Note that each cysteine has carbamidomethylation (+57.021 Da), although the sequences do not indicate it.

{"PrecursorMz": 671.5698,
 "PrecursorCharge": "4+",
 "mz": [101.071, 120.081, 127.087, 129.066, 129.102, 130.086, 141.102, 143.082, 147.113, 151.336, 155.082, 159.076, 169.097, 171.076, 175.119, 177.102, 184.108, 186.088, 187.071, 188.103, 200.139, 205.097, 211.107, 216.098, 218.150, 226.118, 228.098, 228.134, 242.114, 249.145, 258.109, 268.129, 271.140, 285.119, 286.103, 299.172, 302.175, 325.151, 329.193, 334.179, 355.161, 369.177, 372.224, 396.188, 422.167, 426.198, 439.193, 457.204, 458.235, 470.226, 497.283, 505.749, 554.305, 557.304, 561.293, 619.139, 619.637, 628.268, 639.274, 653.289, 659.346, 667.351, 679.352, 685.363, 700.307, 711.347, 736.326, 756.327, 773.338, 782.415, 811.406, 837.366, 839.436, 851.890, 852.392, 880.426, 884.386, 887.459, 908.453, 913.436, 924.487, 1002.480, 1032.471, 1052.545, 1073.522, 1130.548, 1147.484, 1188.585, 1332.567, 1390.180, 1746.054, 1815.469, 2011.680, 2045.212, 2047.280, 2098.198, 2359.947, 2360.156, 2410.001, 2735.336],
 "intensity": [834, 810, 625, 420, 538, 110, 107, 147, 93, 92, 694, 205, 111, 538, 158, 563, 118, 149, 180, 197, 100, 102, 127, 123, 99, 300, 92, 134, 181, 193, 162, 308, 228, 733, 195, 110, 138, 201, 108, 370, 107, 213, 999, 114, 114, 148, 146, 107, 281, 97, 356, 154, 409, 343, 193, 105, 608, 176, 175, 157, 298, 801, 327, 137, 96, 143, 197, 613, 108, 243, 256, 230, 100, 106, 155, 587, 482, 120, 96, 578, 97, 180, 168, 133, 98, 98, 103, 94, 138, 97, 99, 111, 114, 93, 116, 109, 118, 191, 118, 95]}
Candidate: GFP[Oxidation]GNP[Oxidation]GPPGSP[Oxidation]GAAGHQGAIGSP[Oxidation]GPAGPR (outside chance); or GFP[Oxidation]GNP[Oxidation]GPP[Oxidation]GSPGAAGHQGAIGSP[Oxidation]GPAGPR (outside chance); or GFPGNP[Oxidation]GPP[Oxidation]GSP[Oxidation]GAAGHQGAIGSP[Oxidation]GPAGPR (outside chance); or GFP[Oxidation]GNPGPP[Oxidation]GSP[Oxidation]GAAGHQGAIGSP[Oxidation]GPAGPR (outside chance)
Same sequence; the site is what is uncertain.
Measured neutral mass: 2682.250 Da
Peak annotations, assuming the first:
- imm Q, 101.071
- imm F, 120.081
- y_1+, 175.119
- a_2+, 177.102
- b_2+, 205.097
- internal GPA, 226.118
- internal PGS, 242.114
- y_5++, 249.145
- internal GSP[Oxidation], 258.109
- internal P[Oxidation]GP, 268.129
- internal P[Oxidation]GN, 285.119
- internal GAIG, 299.172
- y_3+, 329.193
- y_7++, 334.179
- internal PGSP[Oxidation], 355.161
- internal P[Oxidation]GPAG, 396.188
- y_5+, 497.283
- y_6+, 554.305
- y_7+, 667.351
- b_8+, 756.327
- y_9+, 811.406
- y_10+, 924.487
- y_12+, 1052.545

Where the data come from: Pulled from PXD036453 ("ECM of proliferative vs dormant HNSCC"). The study's record names Homo sapiens and Mus musculus. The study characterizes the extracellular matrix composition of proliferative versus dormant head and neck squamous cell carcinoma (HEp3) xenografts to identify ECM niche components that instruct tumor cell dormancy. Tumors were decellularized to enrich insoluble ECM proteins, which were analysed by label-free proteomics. The sample: strain: HEp3; material: tumor xenograft; health: head and neck squamous cell carcinoma; tumor state: proliferative; extract: decellularized ECM-enriched insoluble fraction. Peptides were produced with trypsin as the protease. Recorded on LTQ Orbitrap Velos.